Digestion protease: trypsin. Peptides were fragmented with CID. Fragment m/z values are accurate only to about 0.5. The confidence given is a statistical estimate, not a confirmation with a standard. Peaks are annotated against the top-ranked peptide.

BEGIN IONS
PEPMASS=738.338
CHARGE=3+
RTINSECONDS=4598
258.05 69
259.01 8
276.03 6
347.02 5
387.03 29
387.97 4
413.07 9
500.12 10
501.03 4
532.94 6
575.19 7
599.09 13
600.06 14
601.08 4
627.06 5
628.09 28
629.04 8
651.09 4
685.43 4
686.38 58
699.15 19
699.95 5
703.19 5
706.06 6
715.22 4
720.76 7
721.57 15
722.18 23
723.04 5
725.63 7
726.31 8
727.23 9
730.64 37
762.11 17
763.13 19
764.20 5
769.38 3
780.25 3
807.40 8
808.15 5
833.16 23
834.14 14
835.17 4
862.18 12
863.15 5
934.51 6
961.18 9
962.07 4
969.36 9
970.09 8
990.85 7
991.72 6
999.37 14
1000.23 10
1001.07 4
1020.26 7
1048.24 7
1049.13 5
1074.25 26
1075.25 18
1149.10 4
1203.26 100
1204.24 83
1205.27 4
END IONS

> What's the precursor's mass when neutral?
Using (m/z − 1.00728) × 3, the mass is 2211.992 Da.

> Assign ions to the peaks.
y2-H2O = 258.05 | y2 = 276.03 | y3 = 347.02 | y9^2+ = 575.19 | b6 = 600.06 | b6 isotope = 601.08 | y6 or b7 = 763.13 | y13^2+ = 807.40 | b8-NH3 = 833.16 | b17^2+ = 969.36 | y17^2+ = 999.37

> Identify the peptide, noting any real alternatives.
1. SQPMGVYSTLWEADDWATR, probability 0.99